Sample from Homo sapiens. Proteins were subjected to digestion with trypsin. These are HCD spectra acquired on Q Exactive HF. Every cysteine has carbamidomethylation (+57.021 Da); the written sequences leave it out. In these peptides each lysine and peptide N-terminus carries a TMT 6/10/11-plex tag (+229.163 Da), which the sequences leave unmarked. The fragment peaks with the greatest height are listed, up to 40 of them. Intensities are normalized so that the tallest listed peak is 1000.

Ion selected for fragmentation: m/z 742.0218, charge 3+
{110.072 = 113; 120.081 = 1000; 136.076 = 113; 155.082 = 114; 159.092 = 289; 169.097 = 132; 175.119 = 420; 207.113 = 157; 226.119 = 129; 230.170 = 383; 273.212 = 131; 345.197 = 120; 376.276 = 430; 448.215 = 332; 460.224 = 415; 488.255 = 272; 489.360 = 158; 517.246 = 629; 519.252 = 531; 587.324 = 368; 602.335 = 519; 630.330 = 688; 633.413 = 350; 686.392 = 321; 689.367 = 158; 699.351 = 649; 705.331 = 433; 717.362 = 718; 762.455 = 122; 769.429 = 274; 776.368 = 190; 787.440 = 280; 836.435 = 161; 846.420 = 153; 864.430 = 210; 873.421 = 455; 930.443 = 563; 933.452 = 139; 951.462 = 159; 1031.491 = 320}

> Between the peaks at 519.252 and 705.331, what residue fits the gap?
The observed gap, 186.079, agrees with the residue mass of tryptophan (W), 186.079.

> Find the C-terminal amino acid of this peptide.
Arginine, i.e. R.

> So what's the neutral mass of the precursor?
(m/z − 1.00728) × 3 = 2223.044 Da.

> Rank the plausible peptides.
DDGISFSNQTGPAWAGSER - high, 99%

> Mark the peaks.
[(120.081, "imm(F)"), (717.362, "b5"), (630.330, "b4"), (699.351, "b5-18"), (517.246, "b3"), (930.443, "y9"), (519.252, "y5"), (602.335, "a4"), (873.421, "y8"), (705.331, "y6"), (175.119, "y1"), (460.224, "b2"), (230.170, "intact tag"), (448.215, "y4"), (1031.491, "y10"), (159.092, "imm(W)"), (864.430, "b6"), (776.368, "y7"), (836.435, "a6"), (951.462, "b7"), (689.367, "a5"), (846.420, "b6-18"), (933.452, "b7-18"), (169.097, "internal PA"), (226.119, "internal GPA"), (345.197, "b1"), (155.082, "internal GP")]

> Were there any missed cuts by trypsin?
Zero missed sites.